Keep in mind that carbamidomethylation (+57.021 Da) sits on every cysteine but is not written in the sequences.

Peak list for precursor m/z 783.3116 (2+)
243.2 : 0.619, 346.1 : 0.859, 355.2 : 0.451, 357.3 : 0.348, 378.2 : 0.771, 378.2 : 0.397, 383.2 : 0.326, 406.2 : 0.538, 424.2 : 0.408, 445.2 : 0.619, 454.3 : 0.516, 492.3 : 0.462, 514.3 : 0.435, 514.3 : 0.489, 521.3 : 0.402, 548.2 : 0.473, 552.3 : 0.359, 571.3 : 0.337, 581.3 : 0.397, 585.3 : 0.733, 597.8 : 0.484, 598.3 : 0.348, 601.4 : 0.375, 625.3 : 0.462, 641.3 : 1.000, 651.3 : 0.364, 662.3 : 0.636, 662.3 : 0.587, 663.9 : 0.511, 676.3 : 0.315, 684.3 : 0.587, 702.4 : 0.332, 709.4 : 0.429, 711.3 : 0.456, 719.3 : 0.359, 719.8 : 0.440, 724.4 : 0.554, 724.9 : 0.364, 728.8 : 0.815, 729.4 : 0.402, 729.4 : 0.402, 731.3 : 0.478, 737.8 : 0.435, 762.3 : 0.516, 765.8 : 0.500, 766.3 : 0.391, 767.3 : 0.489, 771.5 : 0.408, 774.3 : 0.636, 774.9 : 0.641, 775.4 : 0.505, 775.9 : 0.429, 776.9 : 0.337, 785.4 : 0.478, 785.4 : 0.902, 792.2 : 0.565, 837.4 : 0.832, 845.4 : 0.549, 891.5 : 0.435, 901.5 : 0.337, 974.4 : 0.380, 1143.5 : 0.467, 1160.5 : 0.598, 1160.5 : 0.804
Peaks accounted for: 514.3 = y4, 585.3 = y5, 845.4 = y7, 974.4 = y8, 1160.5 = y10, 662.3 = y11^2+, 719.3 = y12^2+, 243.2 = b3, 406.2 = b4, 521.3 = b5, 774.3 = precursor-H2O^2+
Call: GANYDAEEMAHDDK
Confidence: 99%
Molecular formula: C63H92N18O27S
Monoisotopic mass: 1564.6100 Da
Bonds covered: 8 of 13
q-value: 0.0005
Protein match: High-affinity hexose transporter HXT6 (HXT6, P39003)
Protein positions: 547-560
Organism: Saccharomyces cerevisiae
Precursor neutral mass: 1564.609 Da
Residues the ladder does not order: G1-A2, E8-M9, H11-K14

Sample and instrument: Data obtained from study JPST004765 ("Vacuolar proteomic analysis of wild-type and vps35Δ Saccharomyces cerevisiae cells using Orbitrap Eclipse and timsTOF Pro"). The analysed material came from Saccharomyces cerevisiae. Recorded for this sample: strain: BY4741; material: isolated vacuoles; genotype: vps35 deletion; time: stationary phase. Peptides were generated by digestion with trypsin. MS2 resolution: low (0.5 m/z tolerance).